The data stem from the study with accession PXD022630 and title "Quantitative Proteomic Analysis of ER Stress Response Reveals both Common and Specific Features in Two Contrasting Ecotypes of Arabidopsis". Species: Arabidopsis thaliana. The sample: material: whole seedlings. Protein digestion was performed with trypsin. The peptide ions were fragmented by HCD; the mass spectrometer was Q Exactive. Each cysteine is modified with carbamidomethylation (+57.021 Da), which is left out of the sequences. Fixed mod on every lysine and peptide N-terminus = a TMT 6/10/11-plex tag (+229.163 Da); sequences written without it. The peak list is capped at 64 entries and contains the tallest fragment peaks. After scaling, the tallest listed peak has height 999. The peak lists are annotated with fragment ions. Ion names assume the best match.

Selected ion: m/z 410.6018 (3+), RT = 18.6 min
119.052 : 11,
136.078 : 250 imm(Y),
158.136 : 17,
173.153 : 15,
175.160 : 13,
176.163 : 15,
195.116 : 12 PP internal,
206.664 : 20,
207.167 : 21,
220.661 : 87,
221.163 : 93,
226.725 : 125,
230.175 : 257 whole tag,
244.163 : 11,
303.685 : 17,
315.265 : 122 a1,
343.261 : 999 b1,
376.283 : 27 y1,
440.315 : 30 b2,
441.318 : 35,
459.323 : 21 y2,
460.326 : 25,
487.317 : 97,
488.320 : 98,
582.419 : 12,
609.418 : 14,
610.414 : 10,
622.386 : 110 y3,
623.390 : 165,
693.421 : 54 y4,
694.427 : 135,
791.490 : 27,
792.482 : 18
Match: IPPAYT[-18.0106]K
How sure: highly likely
Runners-up: -
Modified residues: dehydration on T6; Theoretical neutral mass: 1228.7585 Da; Precursor error: +20.3 ppm; Share of listed intensity explained: 64%; Precursor neutral mass: 1228.784 Da; Residues whose order the peaks leave open: none